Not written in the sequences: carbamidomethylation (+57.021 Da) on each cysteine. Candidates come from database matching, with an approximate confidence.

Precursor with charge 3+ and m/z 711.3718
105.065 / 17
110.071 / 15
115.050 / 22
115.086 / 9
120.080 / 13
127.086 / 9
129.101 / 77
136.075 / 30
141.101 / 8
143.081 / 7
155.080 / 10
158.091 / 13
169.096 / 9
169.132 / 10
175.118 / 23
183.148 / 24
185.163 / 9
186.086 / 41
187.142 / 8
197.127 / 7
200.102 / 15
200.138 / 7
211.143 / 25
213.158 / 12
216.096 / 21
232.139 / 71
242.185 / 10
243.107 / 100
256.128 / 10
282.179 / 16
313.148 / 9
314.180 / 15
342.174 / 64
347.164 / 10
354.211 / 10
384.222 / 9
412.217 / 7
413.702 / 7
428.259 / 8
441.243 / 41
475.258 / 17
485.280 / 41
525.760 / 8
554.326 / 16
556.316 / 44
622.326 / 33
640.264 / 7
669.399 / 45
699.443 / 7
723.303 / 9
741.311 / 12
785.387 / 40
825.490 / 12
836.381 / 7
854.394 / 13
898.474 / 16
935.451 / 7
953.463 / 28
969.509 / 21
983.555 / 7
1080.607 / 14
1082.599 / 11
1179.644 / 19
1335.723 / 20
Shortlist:
  SQETGHTIVPLALYFKDGR: 99%
Modifications: none; Elemental formula: C96H150N26O29; Calculated mass: 2131.1062 Da; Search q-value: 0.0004; From protein: SsrA-binding protein (smpB, Q9L1S9); Precursor neutral mass: 2131.094 Da; Order not fixed by the main ion series: S1-Q2, E3-H6
Ion assignments:
m/z 110.071: immonium H
m/z 120.080: immonium F
m/z 136.075: immonium Y
m/z 158.091: y1-NH3
m/z 175.118: y1
m/z 216.096: b2
m/z 232.139: y2
m/z 282.179: int. PLA
m/z 347.164: y3
m/z 475.258: y4
m/z 525.760: b10²⁺
m/z 622.326: y5
m/z 640.264: b6
m/z 723.303: b7-H2O
m/z 741.311: b7
m/z 785.387: y6
m/z 836.381: b8-H2O
m/z 854.394: b8
m/z 898.474: y7
m/z 935.451: b9-H2O
m/z 953.463: b9
m/z 969.509: y8
m/z 1082.599: y9
m/z 1179.644: y10

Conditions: The origin of the sample is Streptomyces coelicolor A3(2). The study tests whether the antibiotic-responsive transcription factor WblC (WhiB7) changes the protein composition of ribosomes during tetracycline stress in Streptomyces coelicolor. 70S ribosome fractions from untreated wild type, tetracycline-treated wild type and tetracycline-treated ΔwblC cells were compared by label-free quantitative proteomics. Sample details: strain: A3(2); material: 70S ribosome fraction; genotype: wblC deletion mutant; treatment: tetracycline; dose: 0.25 µg/ml; time: 2 h. Protein cleavage by trypsin. Fragmentation was carried out by HCD, with Q Exactive as the instrument.